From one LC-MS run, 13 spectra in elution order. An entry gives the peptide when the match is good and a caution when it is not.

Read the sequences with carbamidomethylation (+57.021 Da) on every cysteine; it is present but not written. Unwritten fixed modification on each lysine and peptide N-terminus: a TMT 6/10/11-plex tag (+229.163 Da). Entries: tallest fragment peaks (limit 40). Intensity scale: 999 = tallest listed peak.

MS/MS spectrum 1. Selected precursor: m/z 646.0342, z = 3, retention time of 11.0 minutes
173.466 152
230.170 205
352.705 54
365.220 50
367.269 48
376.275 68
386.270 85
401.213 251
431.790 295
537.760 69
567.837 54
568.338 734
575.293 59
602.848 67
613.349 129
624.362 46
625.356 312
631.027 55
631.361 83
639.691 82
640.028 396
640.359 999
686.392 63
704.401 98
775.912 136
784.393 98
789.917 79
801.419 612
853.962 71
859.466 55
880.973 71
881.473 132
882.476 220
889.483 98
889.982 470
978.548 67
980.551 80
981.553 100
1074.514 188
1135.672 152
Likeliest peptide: RWNN(deam)GTDEKK
Confidence: good
Monoisotopic mass: 1935.0783 Da | Backbone bonds with an ion: 6 of 9 | From protein: ATP synthase subunit alpha (CTHT_0073120, G0SHR7)
Interpreted peaks: 376.275 = y1 | 367.269 = y2++ | 431.790 = y3++ | 1135.672 = y6 | 568.338 = y6++ | 775.912 = y9++ | 386.270 = b1 | 686.392 = b3 | 801.419 = b4 | 401.213 = b4++ | 1074.514 = b7 | 537.760 = b7++ | 784.393 = b4-NH3 | 640.028 = prec-H2O+++ | 640.359 = prec-NH3+++ | 230.170 = whole tag

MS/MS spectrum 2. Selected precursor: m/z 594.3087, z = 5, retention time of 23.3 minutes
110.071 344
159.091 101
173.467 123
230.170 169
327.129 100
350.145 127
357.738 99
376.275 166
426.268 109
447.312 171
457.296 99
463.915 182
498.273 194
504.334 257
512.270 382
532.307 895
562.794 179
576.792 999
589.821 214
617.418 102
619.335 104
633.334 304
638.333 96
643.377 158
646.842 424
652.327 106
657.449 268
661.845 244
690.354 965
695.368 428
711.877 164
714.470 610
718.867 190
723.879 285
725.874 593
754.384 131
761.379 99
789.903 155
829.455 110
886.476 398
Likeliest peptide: no confident match

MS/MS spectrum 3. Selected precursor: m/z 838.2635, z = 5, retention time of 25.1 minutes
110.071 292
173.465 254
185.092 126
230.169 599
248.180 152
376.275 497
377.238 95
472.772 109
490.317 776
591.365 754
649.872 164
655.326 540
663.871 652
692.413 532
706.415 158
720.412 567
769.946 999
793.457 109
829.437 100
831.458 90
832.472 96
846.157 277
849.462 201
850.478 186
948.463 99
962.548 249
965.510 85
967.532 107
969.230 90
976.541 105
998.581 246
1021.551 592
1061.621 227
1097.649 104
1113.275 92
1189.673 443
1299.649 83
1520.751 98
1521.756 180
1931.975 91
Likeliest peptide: FAVNSTIVQHIVPTSQINKPVATTSEDGTTTNK with an M+1 precursor
Confidence: good
Monoisotopic mass: 4185.2890 Da | Backbone bonds with an ion: 17 of 32 | From protein: Putative dynein light chain protein (CTHT_0045940, G0S9H8)
Interpreted peaks: 376.275 = y1 | 490.317 = y2 | 591.365 = y3 | 692.413 = y4 | 793.457 = y5 | 850.478 = y6 | 965.510 = y7 | 1113.275 = y27+++ | 377.238 = b1 | 849.462 = b6 | 962.548 = b7 | 1061.621 = b8 | 1189.673 = b9 | 663.871 = b10++ | 720.412 = b11++ | 769.946 = b12++ | 976.541 = b16++ | 846.157 = b19+++ | 832.472 = y6-H2O | 831.458 = b6-H2O | 967.532 = b16-H2O++ | 110.071 = immonium H | 230.169 = whole tag

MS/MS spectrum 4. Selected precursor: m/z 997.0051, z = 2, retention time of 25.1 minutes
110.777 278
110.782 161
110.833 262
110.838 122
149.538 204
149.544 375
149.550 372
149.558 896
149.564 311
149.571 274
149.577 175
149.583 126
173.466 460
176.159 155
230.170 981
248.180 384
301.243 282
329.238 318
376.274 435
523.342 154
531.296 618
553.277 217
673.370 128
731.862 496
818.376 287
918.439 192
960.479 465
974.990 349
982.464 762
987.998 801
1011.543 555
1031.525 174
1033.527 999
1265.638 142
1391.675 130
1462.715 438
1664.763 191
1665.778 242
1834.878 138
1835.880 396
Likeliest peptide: VSDAATADGSTGWFK with a sodium ion in place of a proton (+21.982 Da) (unlocalised)
Confidence: good
From protein: lytic cellulose monooxygenase (C4-dehydrogenating) (CTHT_0022130, G0S408)
Interpreted peaks: 376.274 = y1 | 523.342 = y2 | 1011.543 = y7 | 1391.675 = y11 | 1462.715 = y12 | 731.862 = y12++ | 1664.763 = y14 | 329.238 = b1 | 531.296 = b3 | 673.370 = b5 | 982.464 = b8 | 301.243 = a1 | 987.998 = prec-H2O++ | 230.170 = whole tag | 1665.778 = y14 M+1

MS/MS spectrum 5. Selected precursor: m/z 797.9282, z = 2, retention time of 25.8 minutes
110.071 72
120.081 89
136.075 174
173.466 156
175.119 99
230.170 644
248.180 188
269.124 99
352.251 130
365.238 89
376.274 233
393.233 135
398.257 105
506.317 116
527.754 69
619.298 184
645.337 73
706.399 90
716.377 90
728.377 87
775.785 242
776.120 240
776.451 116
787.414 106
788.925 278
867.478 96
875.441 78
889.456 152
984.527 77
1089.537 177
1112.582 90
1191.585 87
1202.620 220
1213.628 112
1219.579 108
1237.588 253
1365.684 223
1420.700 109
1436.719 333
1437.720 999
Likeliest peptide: YLAEFASGEK with a sodium ion in place of a proton (+21.982 Da); the site is not settled
Confidence: tentative
Interpreted peaks: 376.274 = y1 | 889.456 = y6 | 1089.537 = y8 | 1202.620 = y9 | 393.233 = b1 | 506.317 = b2 | 706.399 = b4 | 1219.579 = b9 | 365.238 = a1 | 1191.585 = a9 | 788.925 = prec-H2O++ | 120.081 = immonium F | 136.075 = immonium Y | 230.170 = whole tag

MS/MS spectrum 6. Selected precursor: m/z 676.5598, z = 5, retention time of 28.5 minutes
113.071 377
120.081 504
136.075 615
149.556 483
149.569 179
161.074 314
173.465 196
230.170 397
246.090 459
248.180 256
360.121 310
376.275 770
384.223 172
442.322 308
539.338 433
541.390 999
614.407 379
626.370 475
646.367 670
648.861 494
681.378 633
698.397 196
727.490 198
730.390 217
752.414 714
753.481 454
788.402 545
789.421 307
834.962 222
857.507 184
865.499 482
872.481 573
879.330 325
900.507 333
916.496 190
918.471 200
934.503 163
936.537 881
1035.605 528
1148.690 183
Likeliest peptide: VIVPDM(ox)LGYGGTDAPEKLEEYSYK with an M+1 precursor
Confidence: good
Monoisotopic mass: 3376.7721 Da | Backbone bonds with an ion: 8 of 23 | From protein: AB hydrolase-1 domain-containing protein (CTHT_0024670, G0S5L4)
Interpreted peaks: 376.275 = y1 | 539.338 = y2 | 626.370 = y3 | 918.471 = y5 | 872.481 = y10++ | 442.322 = b2 | 541.390 = b3 | 900.507 = b6 | 360.121 = int PDM(ox) | 136.075 = immonium Y | 230.170 = whole tag

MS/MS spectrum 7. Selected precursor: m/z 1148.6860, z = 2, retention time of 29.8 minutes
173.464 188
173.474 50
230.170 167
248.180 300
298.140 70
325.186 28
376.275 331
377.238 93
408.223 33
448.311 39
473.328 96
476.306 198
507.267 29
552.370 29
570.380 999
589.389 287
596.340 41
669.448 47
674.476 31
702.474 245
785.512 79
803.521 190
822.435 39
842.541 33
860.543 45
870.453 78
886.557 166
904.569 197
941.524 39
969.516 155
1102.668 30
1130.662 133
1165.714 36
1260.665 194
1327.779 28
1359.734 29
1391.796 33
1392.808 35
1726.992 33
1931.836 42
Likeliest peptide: FVIITTPEPVGATAVPPK with an M+1 precursor
Confidence: firm
Monoisotopic mass: 2294.3656 Da | Backbone bonds with an ion: 11 of 17 | From protein: Eukaryotic translation initiation factor 3 subunit B (PRT1, G0RXS6)
Interpreted peaks: 376.275 = y1 | 473.328 = y2 | 570.380 = y3 | 669.448 = y4 | 1165.714 = y10 | 1391.796 = y12 | 377.238 = b1 | 476.306 = b2 | 589.389 = b3 | 702.474 = b4 | 803.521 = b5 | 904.569 = b6 | 1130.662 = b8 | 552.370 = y3-H2O | 785.512 = b5-H2O | 886.557 = b6-H2O | 448.311 = a2 | 674.476 = a4 | 1102.668 = a8 | 325.186 = int PVGA | 230.170 = whole tag | 1392.808 = y12 M+1

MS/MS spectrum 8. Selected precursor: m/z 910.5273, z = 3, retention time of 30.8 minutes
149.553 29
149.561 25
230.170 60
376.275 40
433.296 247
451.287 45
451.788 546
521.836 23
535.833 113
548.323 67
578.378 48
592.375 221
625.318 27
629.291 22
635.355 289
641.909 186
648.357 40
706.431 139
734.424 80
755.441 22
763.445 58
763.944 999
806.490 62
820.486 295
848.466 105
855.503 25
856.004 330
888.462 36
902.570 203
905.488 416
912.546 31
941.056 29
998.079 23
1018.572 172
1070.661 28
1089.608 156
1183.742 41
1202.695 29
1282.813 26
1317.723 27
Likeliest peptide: SKLDPALVEDIALGNVSDGK with an M+1 precursor
Confidence: firm
Monoisotopic mass: 2727.5627 Da | Backbone bonds with an ion: 15 of 19 | From protein: 3-ketoacyl-CoA thiolase-like protein (CTHT_0064710, G0SG18)
Interpreted peaks: 376.275 = y1 | 433.296 = y2 | 548.323 = y3 | 635.355 = y4 | 734.424 = y5 | 848.466 = y6 | 905.488 = y7 | 1018.572 = y8 | 1089.608 = y9 | 1202.695 = y10 | 1317.723 = y11 | 902.570 = b4 | 451.788 = b4++ | 1070.661 = b6 | 535.833 = b6++ | 1183.742 = b7 | 592.375 = b7++ | 1282.813 = b8 | 641.909 = b8++ | 706.431 = b9++ | 763.944 = b10++ | 820.486 = b11++ | 856.004 = b12++ | 912.546 = b13++ | 941.056 = b14++ | 998.079 = b15++ | 888.462 = y7-NH3 | 625.318 = int PALVED | 230.170 = whole tag

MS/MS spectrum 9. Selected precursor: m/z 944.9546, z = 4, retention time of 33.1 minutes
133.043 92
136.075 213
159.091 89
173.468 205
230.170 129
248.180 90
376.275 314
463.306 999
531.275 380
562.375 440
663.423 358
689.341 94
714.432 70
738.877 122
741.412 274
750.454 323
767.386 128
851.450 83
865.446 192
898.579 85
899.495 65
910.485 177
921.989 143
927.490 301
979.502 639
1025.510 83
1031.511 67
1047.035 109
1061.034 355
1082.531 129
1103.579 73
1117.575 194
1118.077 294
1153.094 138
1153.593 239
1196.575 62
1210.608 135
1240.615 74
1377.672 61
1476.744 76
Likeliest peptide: WDPIWPESHVGPVIDYLADCN(deam)GDCSTVSK
Confidence: tentative
Not ruled out: WDPIWPESHVGPVIDYLADCNGDCSTVSK with an M+1 precursor (tentative)
From protein: lytic cellulose monooxygenase (C4-dehydrogenating) (CTHT_0025030, G0S5P8)
Interpreted peaks (first sequence): 376.275 = y1 | 463.306 = y2 | 562.375 = y3 | 663.423 = y4 | 750.454 = y5 | 910.485 = y6 | 1025.510 = y7 | 1082.531 = y8 | 531.275 = b2 | 741.412 = b4 | 927.490 = b5 | 1153.593 = b7 | 1240.615 = b8 | 1377.672 = b9 | 689.341 = b9++ | 1476.744 = b10 | 738.877 = b10++ | 767.386 = b11++ | 865.446 = b13++ | 921.989 = b14++ | 979.502 = b15++ | 1061.034 = b16++ | 1117.575 = b17++ | 1153.094 = b18++ | 1210.608 = b19++ | 899.495 = a5 | 133.043 = immonium C(cam) | 136.075 = immonium Y | 159.091 = immonium W | 230.170 = whole tag | 1118.077 = b17++ M+1

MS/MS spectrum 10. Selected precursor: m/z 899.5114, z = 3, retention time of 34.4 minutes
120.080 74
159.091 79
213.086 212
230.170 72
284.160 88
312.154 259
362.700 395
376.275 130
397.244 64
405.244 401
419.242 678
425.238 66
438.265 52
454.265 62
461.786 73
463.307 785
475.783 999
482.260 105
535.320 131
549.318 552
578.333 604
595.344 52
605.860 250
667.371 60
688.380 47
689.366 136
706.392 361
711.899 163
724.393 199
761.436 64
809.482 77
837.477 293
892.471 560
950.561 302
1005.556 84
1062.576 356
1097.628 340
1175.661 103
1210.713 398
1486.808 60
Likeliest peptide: AHTGAGILFLPDVIGIWQN(deam)SK
Confidence: firm
Monoisotopic mass: 2695.5103 Da | Backbone bonds with an ion: 16 of 20 | From protein: Putative cytoplasm protein (CTHT_0039900, G0S8P8)
Interpreted peaks: 376.275 = y1 | 463.307 = y2 | 578.333 = y3 | 706.392 = y4 | 892.471 = y5 | 1005.556 = y6 | 1062.576 = y7 | 1175.661 = y8 | 1486.808 = y11 | 438.265 = b2 | 667.371 = b5 | 724.393 = b6 | 362.700 = b6++ | 837.477 = b7 | 419.242 = b7++ | 950.561 = b8 | 475.783 = b8++ | 1097.628 = b9 | 549.318 = b9++ | 1210.713 = b10 | 605.860 = b10++ | 711.899 = b12++ | 761.436 = b13++ | 688.380 = y4-H2O | 689.366 = y4-NH3 | 809.482 = a7 | 213.086 = int PD | 312.154 = int PDV | 425.238 = int LPDV | 482.260 = int PDVIG | 595.344 = int PDVIGI | 120.080 = immonium F | 159.091 = immonium W | 230.170 = whole tag

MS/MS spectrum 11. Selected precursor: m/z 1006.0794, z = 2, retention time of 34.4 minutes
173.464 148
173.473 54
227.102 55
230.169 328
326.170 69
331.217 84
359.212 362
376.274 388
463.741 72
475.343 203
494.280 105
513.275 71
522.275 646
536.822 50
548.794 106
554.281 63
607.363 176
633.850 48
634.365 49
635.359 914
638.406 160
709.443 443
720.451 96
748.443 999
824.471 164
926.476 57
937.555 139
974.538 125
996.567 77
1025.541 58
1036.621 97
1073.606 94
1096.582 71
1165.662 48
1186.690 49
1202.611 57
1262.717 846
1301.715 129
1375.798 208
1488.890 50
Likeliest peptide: EYILPEVLDAYVK with an M+1 precursor
Confidence: firm
Monoisotopic mass: 2009.1491 Da | Backbone bonds with an ion: 12 of 12 | From protein: Mitochondrial import inner membrane translocase subunit TIM44 (CTHT_0056450, G0SC98)
Interpreted peaks: 376.274 = y1 | 475.343 = y2 | 638.406 = y3 | 709.443 = y4 | 824.471 = y5 | 937.555 = y6 | 1036.621 = y7 | 1165.662 = y8 | 1262.717 = y9 | 1375.798 = y10 | 1488.890 = y11 | 359.212 = b1 | 522.275 = b2 | 635.359 = b3 | 748.443 = b4 | 974.538 = b6 | 1073.606 = b7 | 1186.690 = b8 | 1301.715 = b9 | 331.217 = a1 | 494.280 = a2 | 607.363 = a3 | 720.451 = a4 | 996.567 = prec-H2O++ | 227.102 = int PE | 326.170 = int PEV | 554.281 = int PEVLD | 230.169 = whole tag

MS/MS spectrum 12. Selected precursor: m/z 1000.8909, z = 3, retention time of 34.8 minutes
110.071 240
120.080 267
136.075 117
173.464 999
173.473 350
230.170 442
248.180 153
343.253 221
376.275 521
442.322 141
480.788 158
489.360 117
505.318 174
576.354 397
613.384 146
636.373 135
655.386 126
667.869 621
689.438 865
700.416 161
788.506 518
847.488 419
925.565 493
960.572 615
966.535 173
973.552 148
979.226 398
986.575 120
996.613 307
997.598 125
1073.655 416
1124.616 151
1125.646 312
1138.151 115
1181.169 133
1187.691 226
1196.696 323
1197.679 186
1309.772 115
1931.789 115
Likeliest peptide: LVGNSFILNM(ox)VEQLAEAHVLAEK with an M+1 precursor
Confidence: firm
Monoisotopic mass: 2998.6567 Da | Backbone bonds with an ion: 16 of 22 | From protein: 6-phosphogluconate dehydrogenase NADP-binding domain-containing protein (CTHT_0032980, G0S5H5)
Interpreted peaks: 376.275 = y1 | 505.318 = y2 | 576.354 = y3 | 689.438 = y4 | 788.506 = y5 | 925.565 = y6 | 1125.646 = y8 | 1309.772 = y10 | 655.386 = y10++ | 343.253 = b1 | 442.322 = b2 | 613.384 = b4 | 700.416 = b5 | 847.488 = b6 | 960.572 = b7 | 1073.655 = b8 | 1187.691 = b9 | 979.226 = prec-CH4SO+++ | 110.071 = immonium H | 120.080 = immonium F | 230.170 = whole tag

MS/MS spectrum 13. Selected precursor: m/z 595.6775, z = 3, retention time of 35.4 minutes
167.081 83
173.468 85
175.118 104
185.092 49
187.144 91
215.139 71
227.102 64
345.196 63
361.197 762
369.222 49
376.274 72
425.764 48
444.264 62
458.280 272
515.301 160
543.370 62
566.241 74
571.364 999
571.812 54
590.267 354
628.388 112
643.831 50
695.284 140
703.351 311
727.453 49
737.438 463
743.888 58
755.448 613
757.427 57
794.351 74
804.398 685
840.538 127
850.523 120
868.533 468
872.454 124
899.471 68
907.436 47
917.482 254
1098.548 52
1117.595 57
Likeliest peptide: DLLPSLLTLNN(deam)WR
Confidence: good
Not ruled out: DLLPSLLTLN(deam)NWR (speculative)
Monoisotopic mass: 1784.0035 Da | Backbone bonds with an ion: 11 of 12 | From protein: Saccharopine dehydrogenase [NAD(+), L-lysine-forming] (CTHT_0060440, G0SF14)
Interpreted peaks (first sequence): 175.118 = y1 | 361.197 = y2 | 590.267 = y4 | 703.351 = y5 | 804.398 = y6 | 917.482 = y7 | 1117.595 = y9 | 345.196 = b1 | 458.280 = b2 | 571.364 = b3 | 755.448 = b5 | 868.533 = b6 | 899.471 = y7-H2O | 737.438 = b5-H2O | 850.523 = b6-H2O | 543.370 = a3 | 727.453 = a5 | 840.538 = a6 | 167.081 = int PS-H2O | 185.092 = int PS | 187.144 = int LT-CO | 215.139 = int LT

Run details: Sample species: Thermochaetoides thermophila. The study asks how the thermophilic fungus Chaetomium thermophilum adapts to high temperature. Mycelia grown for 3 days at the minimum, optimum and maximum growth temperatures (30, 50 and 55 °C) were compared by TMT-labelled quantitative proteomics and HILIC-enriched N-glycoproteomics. Proteins were proteolysed with trypsin. MS instrument: Q Exactive Plus | fragmentation: HCD.